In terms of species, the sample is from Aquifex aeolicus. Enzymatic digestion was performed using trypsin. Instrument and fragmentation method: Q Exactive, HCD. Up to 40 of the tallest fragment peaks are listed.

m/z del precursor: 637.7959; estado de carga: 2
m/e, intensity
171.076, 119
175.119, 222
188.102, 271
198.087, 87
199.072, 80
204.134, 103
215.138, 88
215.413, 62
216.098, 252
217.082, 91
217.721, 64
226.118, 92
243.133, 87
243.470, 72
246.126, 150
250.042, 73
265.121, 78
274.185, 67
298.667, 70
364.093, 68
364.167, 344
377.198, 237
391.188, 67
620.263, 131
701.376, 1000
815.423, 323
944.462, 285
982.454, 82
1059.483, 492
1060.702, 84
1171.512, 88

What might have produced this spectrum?
NTDENPNIAMR
Estimated confidence: almost certain

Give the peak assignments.
y1 175.119, y3 377.198, y6 701.376, y7 815.423, y8 944.462, y9 1059.483, b2 216.098, b2-H2O 198.087, b2-NH3 199.072, a2 188.102, int. TD 217.082

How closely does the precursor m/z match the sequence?
The calculated m/z comes out at 637.7933, for an error of +4.0 ppm.

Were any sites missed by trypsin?
No.

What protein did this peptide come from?
Thioredoxin (trxA1, O67747), residues 60 to 70.